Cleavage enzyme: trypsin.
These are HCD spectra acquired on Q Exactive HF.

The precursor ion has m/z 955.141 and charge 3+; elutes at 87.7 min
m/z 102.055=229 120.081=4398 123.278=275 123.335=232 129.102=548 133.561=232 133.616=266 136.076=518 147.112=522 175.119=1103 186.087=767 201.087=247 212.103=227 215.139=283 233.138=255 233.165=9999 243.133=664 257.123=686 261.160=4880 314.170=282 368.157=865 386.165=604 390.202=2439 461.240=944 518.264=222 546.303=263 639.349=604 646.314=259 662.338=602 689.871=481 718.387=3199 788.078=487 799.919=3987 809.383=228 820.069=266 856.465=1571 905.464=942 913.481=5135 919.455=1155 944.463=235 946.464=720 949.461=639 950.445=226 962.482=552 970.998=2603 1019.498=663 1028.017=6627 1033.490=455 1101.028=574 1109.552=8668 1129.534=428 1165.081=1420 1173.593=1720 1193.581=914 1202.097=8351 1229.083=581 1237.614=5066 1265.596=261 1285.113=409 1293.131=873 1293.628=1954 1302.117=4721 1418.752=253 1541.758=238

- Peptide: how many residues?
  The peptide has 25 residues.

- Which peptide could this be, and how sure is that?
  FIEAGQYNDNLYGTSVQSVRFVAER
ID confidence: 99%
Alternatives: none

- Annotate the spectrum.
  imm E 102.055 | imm F 120.081 | imm Y 136.076 | y1 175.119 | internal GQ 186.087 | internal EA 201.087 | internal IE-CO 215.139 | a2 233.165 | internal IE 243.133 | internal AGQ 257.123 | b2 261.160 | internal IEA 314.170 | internal EAGQ 386.165 | b3 390.202 | b4 461.240 | b5 518.264 | y9^2+ 546.303 | y11^2+ 639.349 | b6 646.314 | y12^2+ 689.871 | y13^2+ 718.387 | y14^2+ 799.919 | b7 809.383 | y15^2+ 856.465 | y16^2+ 913.481 | p-NH3^3+ 949.461 | y17-NH3^2+ 962.482 | y17^2+ 970.998 | y18-NH3^2+ 1019.498 | y18^2+ 1028.017 | y19-NH3^2+ 1101.028 | y19^2+ 1109.552 | y20-NH3^2+ 1165.081 | y20^2+ 1173.593 | y21-NH3^2+ 1193.581 | y21^2+ 1202.097 | y22-NH3^2+ 1229.083 | y22^2+ 1237.614 | b11 1265.596 | y23-H2O^2+ 1293.131 | y23-NH3^2+ 1293.628 | y23^2+ 1302.117 | y13-NH3 1418.752

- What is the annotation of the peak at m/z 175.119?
  m/z 175.119 = y1; the last residue (R), charge 1+.

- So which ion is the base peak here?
  The signal at m/z 233.165 is annotated a2: the first 2 residues (FI), charge 1+, minus CO.

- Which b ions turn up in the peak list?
  b2, b3, b4, b5, b6, b7 and b11.